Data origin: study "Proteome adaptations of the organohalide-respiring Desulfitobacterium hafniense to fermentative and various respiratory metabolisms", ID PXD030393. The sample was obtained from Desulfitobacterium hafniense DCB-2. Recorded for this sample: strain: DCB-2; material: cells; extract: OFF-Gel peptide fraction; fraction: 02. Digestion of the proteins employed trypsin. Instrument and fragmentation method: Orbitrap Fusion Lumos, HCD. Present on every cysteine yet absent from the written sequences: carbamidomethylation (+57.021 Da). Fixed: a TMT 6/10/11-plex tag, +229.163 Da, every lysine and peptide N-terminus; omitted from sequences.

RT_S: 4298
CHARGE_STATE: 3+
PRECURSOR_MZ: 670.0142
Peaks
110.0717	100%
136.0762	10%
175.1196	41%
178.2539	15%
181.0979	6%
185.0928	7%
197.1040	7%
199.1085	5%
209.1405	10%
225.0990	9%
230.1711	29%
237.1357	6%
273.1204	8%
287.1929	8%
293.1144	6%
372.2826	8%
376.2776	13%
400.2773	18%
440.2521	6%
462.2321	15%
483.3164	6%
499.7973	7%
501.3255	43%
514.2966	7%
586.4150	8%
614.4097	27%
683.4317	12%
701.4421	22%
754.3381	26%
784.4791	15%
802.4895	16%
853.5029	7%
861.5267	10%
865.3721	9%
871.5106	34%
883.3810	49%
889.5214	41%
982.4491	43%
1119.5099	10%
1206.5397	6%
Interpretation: GITISTSHVEYETAN(deam)R
Assignment confidence: 99%
Precursor error: +4.8 ppm; Backbone bonds with an ion: 13 of 15; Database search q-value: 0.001; Source protein: Elongation factor Tu (tuf, B8G1W4); Measured neutral mass: 2007.021 Da
Marked peaks:
110.0717 Imm-H
136.0762 Imm-Y
175.1196 y1
181.0979 y3++
197.1040 internal SH-CO
209.1405 internal HV-CO
225.0990 internal SH
230.1711 tag ion
237.1357 internal HV
273.1204 y2-NH3
287.1929 b1
293.1144 internal EY
372.2826 a2
400.2773 b2
462.2321 y4
483.3164 b3-H2O
501.3255 b3
586.4150 a4
614.4097 b4
683.4317 b5-H2O
701.4421 b5
754.3381 y6
784.4791 b6-H2O
802.4895 b6
861.5267 a7
865.3721 y7-H2O
871.5106 b7-H2O
883.3810 y7
889.5214 b7
982.4491 y8
1119.5099 y9
1206.5397 y10